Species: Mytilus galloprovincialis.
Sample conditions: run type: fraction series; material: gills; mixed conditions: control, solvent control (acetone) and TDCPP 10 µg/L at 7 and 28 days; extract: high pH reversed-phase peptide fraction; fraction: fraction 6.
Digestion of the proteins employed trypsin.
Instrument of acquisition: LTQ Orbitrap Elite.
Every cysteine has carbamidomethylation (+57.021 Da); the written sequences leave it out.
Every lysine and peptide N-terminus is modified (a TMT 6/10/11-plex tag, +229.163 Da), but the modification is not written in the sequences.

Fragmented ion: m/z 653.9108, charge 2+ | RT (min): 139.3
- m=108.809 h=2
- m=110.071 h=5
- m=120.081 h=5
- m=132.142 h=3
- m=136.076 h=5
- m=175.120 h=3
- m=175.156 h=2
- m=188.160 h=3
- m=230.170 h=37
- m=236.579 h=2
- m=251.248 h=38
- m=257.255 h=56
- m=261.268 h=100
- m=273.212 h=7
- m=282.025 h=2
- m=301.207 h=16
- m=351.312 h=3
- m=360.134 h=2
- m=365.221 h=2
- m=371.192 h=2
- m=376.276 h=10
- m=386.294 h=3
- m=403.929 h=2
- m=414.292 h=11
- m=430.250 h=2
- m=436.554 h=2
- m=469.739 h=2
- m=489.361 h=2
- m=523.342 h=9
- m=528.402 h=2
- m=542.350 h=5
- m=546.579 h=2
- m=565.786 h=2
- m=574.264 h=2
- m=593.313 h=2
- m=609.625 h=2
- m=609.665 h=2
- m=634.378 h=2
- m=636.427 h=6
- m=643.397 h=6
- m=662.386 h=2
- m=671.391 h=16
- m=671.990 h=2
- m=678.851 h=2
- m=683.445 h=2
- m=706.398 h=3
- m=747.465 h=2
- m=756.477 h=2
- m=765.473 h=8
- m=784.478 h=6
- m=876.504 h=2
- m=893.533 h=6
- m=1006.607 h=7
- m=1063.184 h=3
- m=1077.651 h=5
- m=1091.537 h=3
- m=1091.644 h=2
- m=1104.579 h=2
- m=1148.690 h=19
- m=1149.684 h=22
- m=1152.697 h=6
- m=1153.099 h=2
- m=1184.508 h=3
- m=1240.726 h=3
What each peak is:
376.276: y1
489.361: y2
636.427: y3
765.473: y4
893.533: y5
1006.607: y6
301.207: b1
414.292: b2
542.350: b3
671.391: b4
747.465: y4-18
876.504: y5-17
273.212: a1
386.294: a2
643.397: a4
371.192: int(LQE)
120.081: immonium F
230.170: whole tag
Candidate peptides: {"ALQEFIK": 0.99}
Modifications: only the fixed ones | Monoisotopic mass: 1305.8062 Da | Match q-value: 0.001 | Organism: Mytilus galloprovincialis | Neutral mass: 1305.807 Da | Order taken from the database: none